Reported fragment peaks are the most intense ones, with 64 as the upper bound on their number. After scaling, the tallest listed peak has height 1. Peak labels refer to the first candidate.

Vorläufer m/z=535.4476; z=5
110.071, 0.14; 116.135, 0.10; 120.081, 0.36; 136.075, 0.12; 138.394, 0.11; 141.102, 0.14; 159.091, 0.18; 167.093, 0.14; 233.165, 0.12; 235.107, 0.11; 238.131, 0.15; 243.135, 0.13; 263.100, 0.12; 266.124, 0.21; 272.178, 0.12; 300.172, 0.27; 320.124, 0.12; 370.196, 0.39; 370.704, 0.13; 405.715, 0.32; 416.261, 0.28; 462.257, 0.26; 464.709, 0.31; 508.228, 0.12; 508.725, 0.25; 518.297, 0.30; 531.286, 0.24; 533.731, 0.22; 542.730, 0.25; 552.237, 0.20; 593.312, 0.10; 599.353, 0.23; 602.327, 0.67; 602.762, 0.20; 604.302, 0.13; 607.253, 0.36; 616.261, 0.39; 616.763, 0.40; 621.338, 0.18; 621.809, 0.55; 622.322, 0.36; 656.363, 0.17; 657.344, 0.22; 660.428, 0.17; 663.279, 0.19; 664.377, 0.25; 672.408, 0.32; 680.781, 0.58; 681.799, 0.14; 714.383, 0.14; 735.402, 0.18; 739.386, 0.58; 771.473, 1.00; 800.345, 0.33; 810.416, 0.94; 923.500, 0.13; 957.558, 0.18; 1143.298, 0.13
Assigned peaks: 416.261 [y(3) +LQR]; 531.286 [y(4) +D]; 602.327 [y(5) +A]; 739.386 [y(6) +H]; 370.196 [y(6) 2+]; 810.416 [y(7) +A]; 405.715 [y(7) 2+]; 923.500 [y(8) +L]; 462.257 [y(8) 2+]; 593.312 [y(10) 2+ +DF]; 621.809 [y(11) 2+ +G]; 657.344 [y(12) 2+ +A]; 266.124 [b(2) +(+57.02)-HA]; 663.279 [b(5) +YSF]; 800.345 [b(6) +H]; 464.709 [b(7) 2+ +Q]; 508.228 [b(8) 2+ +S]; 616.261 [b(10) 2+ +SE]; 680.781 [b(11) 2+ +E]; 542.730 [b(9)-H2O 2+]; 607.253 [b(10)-H2O 2+]; 167.093 [a(1)]; 238.131 [a(2)]; 235.107 [internal AY]; 263.100 [internal DF]; 320.124 [internal GDF]; 110.071 [imm. H]; 120.081 [imm. F]; 136.075 [imm. Y]; 616.763 [b(10) 2+ isotope]
Potential peptides:
- (+57.02)-HAYSFHQSSEEAGDFLAHADLQR - tentative
- H(+57.02)AYSFHQSSEEAGDFLAHADLQR - doubtful

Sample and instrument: Biological source: Rattus norvegicus. Proteins were proteolysed with trypsin. Instrument: Orbitrap Exploris 480; fragmentation: HCD.